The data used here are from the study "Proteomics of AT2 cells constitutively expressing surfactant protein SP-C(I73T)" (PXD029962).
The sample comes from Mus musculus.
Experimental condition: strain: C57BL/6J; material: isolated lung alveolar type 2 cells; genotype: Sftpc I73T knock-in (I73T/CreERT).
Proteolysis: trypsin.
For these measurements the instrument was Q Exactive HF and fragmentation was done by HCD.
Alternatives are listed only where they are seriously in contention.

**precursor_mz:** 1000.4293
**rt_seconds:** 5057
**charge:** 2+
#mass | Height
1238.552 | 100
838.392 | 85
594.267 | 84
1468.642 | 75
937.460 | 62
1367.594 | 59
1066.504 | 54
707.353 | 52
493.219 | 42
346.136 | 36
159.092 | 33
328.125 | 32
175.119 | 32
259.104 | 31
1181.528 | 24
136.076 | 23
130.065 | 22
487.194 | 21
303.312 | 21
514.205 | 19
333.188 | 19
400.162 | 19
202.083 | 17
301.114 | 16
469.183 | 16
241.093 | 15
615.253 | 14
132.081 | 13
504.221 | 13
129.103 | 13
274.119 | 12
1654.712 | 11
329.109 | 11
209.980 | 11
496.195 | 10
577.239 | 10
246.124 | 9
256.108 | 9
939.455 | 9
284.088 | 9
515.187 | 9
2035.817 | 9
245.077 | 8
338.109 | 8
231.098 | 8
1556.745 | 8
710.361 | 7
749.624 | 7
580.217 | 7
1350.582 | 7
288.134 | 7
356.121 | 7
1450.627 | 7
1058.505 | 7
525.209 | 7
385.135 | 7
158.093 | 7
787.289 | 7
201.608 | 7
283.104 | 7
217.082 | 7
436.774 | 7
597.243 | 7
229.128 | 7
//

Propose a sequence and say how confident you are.
SGNSWTEGDEVMLTC[Carbamidomethyl]SAR [99%]

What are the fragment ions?
175.119 is y1+ +R, 333.188 is y3+ +SA, 493.219 is y4+ +C[Carbamidomethyl], 594.267 is y5+ +T, 707.353 is y6+ +L, 838.392 is y7+ +M, 937.460 is y8+ +V, 1066.504 is y9+ +E, 1181.528 is y10+ +D, 1238.552 is y11+ +G, 1367.594 is y12+ +E, 1468.642 is y13+ +T, 1654.712 is y14+ +W, 259.104 is b3+ +SGN, 346.136 is b4+ +S, 158.093 is y1-NH3+, 229.128 is y2-NH3+, 577.239 is y5-NH3+, 1450.627 is y13-H2O+, 241.093 is b3-H2O+, 328.125 is b4-H2O+, 329.109 is b4-NH3+, 514.205 is b5-H2O+, 515.187 is b5-NH3+, 615.253 is b6-H2O+, 202.083 is internal-NS, 217.082 is internal-DE-CO, 231.098 is internal-TE, 245.077 is internal-DE, 246.124 is internal-SW-CO, 256.108 is internal-SW-H2O, 274.119 is internal-SW, 288.134 is internal-WT, 159.092 is W immonium

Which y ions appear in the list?
y1, y3, y4, y5, y6, y7, y8, y9, y10, y11, y12, y13 and y14.

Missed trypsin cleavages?
None were missed.